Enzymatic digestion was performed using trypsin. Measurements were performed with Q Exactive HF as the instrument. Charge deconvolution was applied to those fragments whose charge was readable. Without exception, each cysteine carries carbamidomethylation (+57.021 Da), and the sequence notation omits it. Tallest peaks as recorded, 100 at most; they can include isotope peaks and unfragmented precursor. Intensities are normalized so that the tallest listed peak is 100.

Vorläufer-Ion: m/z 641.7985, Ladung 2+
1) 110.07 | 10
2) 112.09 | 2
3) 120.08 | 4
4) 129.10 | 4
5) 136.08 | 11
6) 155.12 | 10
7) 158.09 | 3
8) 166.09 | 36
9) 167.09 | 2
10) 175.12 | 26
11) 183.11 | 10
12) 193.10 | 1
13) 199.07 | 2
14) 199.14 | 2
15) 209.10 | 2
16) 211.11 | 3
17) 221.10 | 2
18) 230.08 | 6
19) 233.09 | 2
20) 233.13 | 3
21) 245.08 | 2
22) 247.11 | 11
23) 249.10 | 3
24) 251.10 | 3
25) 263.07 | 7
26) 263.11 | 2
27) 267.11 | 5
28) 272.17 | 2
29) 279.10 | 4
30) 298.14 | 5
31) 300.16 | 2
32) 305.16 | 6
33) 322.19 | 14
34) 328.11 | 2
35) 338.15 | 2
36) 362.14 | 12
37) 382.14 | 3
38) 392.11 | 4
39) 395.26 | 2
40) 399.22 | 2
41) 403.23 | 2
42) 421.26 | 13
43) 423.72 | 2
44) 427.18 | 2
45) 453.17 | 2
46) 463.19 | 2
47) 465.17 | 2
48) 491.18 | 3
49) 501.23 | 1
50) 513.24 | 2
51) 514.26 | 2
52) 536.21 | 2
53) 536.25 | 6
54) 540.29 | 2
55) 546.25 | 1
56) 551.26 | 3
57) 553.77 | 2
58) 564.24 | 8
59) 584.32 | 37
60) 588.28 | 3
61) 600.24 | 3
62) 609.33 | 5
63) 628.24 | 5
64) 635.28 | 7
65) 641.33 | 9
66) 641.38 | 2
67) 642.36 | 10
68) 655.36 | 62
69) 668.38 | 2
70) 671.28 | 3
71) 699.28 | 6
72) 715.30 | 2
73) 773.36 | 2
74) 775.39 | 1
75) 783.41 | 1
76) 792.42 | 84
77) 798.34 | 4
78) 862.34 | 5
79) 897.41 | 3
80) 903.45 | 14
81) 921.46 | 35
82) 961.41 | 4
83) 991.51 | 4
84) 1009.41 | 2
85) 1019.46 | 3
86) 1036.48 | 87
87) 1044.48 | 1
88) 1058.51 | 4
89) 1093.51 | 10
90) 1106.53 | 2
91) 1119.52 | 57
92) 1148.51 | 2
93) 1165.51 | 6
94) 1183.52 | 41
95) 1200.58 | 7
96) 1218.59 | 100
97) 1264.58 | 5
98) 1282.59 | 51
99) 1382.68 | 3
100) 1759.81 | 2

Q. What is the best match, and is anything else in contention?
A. VM[Oxidation]DEHAYVFR
Confidence in the match: 0.99
Runners-up: n/a

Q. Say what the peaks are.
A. y1 = 175.12, y2 = 322.19, y3 = 421.26, y4 = 584.32, y5 = 655.36, y6 = 792.42, y7 = 921.46, y8 = 1036.48, y9 = 1183.52, b2 = 247.11, b3 = 362.14, b4 = 491.18, b5 = 628.24, b6 = 699.28, b7 = 862.34, b8 = 961.41, y1-NH3 = 158.09, y2-NH3 = 305.16, y6-NH3 = 775.39, y7-H2O = 903.45, y8-NH3 = 1019.46, y9-CH4SO = 1119.52, y9-H2O = 1165.51, b2-CH4SO = 183.11, b3-CH4SO = 298.14, b4-CH4SO = 427.18, b5-CH4SO = 564.24, b6-CH4SO = 635.28, b7-CH4SO = 798.34, b8-CH4SO = 897.41, b9-CH4SO = 1044.48, a4 = 463.19, a5 = 600.24, a6 = 671.28, parent = 1282.59, int(HA) = 209.10, int(DE) = 245.08, int(EH-H2O) = 249.10, int(M[Oxidation]D) = 263.07, int(EH) = 267.11, int(EHA) = 338.15, int(DEH) = 382.14, int(M[Oxidation]DE) = 392.11, int(DEHA) = 453.17, imm. H = 110.07, imm. R-NH3 = 112.09, imm. F = 120.08, imm. Y = 136.08

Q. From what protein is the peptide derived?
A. Fumarate reductase flavoprotein subunit (frdA, A0A2K5AQ17), residues 466 to 475.